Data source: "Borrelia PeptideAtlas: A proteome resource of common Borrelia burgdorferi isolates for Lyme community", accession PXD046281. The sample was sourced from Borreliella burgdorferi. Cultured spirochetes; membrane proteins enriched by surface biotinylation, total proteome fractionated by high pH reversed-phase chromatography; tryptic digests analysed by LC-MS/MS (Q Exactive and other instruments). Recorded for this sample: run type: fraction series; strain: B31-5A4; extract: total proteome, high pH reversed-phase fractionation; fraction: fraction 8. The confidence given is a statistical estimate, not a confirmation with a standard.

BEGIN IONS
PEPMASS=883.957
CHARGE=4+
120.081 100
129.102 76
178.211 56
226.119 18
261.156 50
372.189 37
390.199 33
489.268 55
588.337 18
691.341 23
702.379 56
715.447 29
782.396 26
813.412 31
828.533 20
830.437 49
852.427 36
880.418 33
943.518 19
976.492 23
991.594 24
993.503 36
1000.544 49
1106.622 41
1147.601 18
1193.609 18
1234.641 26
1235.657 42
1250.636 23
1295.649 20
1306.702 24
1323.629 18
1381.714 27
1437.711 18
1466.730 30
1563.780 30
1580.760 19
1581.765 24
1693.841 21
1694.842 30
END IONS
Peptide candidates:
1) SGIGEDIAHISGINTDLKESIFSFGLQNVVENK at M+1 (85%)
Mods: none
Cleavages seen: 16 of 32
Order not shown by the fragments: S1-H9, S11-I13, N14-D16, K18-I21, N32-K33
Peak identities: 120.081 [F immonium] | 129.102 [y(1)-H2O] | 702.379 [y(6)] | 489.268 [y(4)] | 261.156 [y(2)] | 1000.544 [y(9)] | 830.437 [y(7)] | 1235.657 [y(11) isotope] | 372.189 [y(3)-H2O] | 852.427 [a(9)] | 993.503 [b(10)] | 880.418 [b(9)] | 390.199 [y(3)] | 813.412 [y(7)-NH3] | 1694.842 [b(17) isotope] | 1381.714 [y(12)] | 1234.641 [y(11)] | 1581.765 [b(16) isotope] | 1250.636 [b(13)] | 1693.841 [b(17)] | 1580.760 [b(16)] | 943.518 [y(8)] | 1147.601 [y(10)] | 588.337 [y(5)]